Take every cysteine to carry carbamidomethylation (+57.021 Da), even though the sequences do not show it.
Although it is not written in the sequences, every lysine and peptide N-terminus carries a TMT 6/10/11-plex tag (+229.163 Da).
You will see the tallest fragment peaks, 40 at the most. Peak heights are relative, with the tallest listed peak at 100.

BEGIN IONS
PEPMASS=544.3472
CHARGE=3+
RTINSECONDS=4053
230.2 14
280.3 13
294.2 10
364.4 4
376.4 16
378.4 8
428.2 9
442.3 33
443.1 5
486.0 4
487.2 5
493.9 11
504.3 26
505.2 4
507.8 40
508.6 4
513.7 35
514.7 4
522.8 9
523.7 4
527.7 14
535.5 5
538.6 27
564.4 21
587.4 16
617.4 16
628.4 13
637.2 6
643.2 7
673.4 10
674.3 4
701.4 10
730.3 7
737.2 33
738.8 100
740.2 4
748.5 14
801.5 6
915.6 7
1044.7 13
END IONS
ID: KPAQMLQK
Conf.: 0.99
Monoisotopic mass: 1630.0209 Da
Protein match: Ribosomal protein L28 (PAPYR_7201, A0ABQ8UG46)
Position in protein: 74-81
Organism: Paratrimastix pyriformis
Observed mass: 1630.020 Da
Interpreted peaks:
mz,ion
294.2,b1^2+
376.4,y1
378.4,b3^2+
442.3,b4^2+
487.2,y2-17
504.3,y2
505.2,y2 iso1
507.8,b5^2+
522.8,y7^2+
538.6,precursor-18^3+
564.4,b6^2+
587.4,b1
617.4,y3
628.4,b7^2+
748.5,y4
1044.7,y7

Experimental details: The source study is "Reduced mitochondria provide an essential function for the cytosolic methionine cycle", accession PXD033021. Species of origin: Paratrimastix pyriformis. Recorded for this sample: material: cells; tmt channels: differential centrifugation subcellular fractions (LOPIT). The protein sample was treated with trypsin for digestion. MS2 spectra: CID, acquired on Orbitrap Fusion. Fragment tolerance: 0.5 m/z.